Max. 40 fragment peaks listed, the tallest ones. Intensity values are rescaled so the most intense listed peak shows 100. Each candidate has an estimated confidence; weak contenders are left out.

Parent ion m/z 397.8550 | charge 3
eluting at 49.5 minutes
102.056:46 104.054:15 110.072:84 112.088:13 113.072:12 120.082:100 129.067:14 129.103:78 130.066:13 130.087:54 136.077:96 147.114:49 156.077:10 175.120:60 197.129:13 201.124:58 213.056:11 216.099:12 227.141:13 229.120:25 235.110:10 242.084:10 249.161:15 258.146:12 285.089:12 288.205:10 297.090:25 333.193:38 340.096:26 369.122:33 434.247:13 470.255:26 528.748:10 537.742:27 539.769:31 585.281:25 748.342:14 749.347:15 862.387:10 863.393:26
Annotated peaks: 147.11 [y1], 333.19 [y2], 470.26 [y3], 585.28 [y4], 748.34 [y5], 862.39 [y6], 229.12 [b2], 129.10 [y1-H2O], 130.09 [y1-NH3], 537.74 [y8-H2O++], 201.12 [a2], 216.10 [internal TN], 102.06 [Imm-E], 110.07 [Imm-H], 136.08 [Imm-Y]
Call: VETNYDHWK
Posterior probability: 99%
Modifications: none; Formula: C54H74N14O17; Monoisotopic mass: 1190.5356 Da; Precursor mass error: +6.3 ppm; Backbone bonds with an ion: 7 of 8; Neutral mass: 1190.543 Da

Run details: The sample analysed here came from Homo sapiens. Sample conditions: method: Q Exactive, LC-MS/MS. Digestion: trypsin. The data were collected using HCD fragmentation.